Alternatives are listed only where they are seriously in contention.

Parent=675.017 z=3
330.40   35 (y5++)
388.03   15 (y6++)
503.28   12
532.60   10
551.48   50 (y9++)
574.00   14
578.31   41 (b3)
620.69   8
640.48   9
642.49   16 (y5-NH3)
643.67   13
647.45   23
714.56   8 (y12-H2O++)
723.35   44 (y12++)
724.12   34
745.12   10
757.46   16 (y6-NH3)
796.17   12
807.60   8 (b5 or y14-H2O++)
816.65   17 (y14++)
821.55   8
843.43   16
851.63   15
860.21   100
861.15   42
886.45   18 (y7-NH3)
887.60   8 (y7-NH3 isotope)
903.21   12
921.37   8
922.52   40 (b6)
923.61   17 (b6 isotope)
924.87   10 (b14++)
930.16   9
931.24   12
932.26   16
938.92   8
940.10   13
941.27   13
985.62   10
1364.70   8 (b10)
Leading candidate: (itraq8)-SADTQDVVEDSLRQR
Reliability: 0.99
Mods: an iTRAQ 8-plex tag on the N-terminus
Formula: C75[13C]7H139N26[15N]O32
Calculated mass: 2022.0285 Da
Backbone bonds with an ion: 6 of 14
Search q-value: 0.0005
Precursor neutral mass: 2022.029 Da
Stretches of unproven order: A2-D3, T4-D6, V7-E9, S11-Q14

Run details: Species of origin: Rattus rattus. Conditions of this sample: material: INS-1E insulinoma cells; strain: INS-1E. The proteins underwent trypsin digestion. Spectra were recorded on LTQ Orbitrap Velos using CID fragmentation. Fragments were measured at unit resolution, so match them within 0.5 m/z.